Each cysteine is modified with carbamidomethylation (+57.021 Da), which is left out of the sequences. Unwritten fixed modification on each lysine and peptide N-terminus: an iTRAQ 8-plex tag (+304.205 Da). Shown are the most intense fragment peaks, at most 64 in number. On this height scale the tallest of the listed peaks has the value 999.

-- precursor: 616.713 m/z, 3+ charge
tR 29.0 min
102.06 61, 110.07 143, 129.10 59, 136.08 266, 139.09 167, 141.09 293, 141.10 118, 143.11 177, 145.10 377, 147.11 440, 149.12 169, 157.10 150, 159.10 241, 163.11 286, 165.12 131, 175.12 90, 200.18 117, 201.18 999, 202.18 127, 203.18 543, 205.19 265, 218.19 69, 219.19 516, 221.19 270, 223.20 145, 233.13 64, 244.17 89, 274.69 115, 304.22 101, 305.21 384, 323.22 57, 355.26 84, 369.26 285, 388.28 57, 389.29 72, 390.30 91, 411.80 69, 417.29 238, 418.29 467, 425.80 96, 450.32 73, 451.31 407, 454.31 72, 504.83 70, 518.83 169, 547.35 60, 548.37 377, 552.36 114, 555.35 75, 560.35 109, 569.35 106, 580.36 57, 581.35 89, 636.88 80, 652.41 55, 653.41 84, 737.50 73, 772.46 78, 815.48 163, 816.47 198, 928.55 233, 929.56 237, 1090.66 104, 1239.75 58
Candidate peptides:
* KLGETYPK | confident, 99%
PTMs: only the fixed ones
Formula: C64[13C]21H142N19[15N]3O22
Calculated mass: 1847.1285 Da
Share of listed intensity explained: 24%
Measured neutral mass: 1847.117 Da
Residues whose order the peaks leave open: none
Explained peaks:
451.31  y1
305.21  tag ion
548.37  y2
369.26  b1 2+
136.08  imm Y
417.29  b2-NH3 2+
518.83  b4 2+
274.69  y2 2+
560.35  b5-H2O 2+
569.35  b5 2+
425.80  b2 2+
737.50  b1
454.31  b3 2+
102.06  imm E

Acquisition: Material from Capra hircus was analysed. Conditions of this sample: strain: Anhui white goat; material: ovary; itraq mix: prepubertal and pubertal ovaries. Digested with trypsin. The spectra were recorded on Q Exactive HF.